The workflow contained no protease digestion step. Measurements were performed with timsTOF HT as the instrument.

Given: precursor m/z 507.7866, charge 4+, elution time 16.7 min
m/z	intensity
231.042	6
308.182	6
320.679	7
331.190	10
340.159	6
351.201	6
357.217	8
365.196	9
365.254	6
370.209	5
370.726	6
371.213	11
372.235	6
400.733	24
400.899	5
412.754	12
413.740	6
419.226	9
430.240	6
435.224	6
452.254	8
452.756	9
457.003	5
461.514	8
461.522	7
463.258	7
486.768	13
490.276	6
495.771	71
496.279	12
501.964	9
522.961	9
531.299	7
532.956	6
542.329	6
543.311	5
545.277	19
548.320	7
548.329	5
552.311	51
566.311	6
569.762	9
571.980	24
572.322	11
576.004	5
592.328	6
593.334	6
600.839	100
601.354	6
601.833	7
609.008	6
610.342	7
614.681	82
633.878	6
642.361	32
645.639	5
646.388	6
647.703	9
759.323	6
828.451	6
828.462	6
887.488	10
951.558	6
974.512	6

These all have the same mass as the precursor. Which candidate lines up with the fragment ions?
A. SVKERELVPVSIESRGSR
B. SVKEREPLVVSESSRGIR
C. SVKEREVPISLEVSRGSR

The answer is SVKEREVPISLEVSRGSR, option C. Match counts for b and y ions: 5 for A, 5 for B and 12 for C.

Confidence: 99%
Marked peaks: y6^2 at 331.19, b6^2 at 365.20, y11^3 at 400.90, y8^2 at 452.25, b8^2 at 463.26, y9-H2O^2 at 486.77, y9^2 at 495.77, y10-H2O^2 at 543.31, y5-NH3 at 545.28, y10^2 at 552.31, y15^3 at 571.98, y11-NH3^2 at 592.33, y11^2 at 600.84, y16^3 at 614.68, y17^3 at 647.70, b7 at 828.46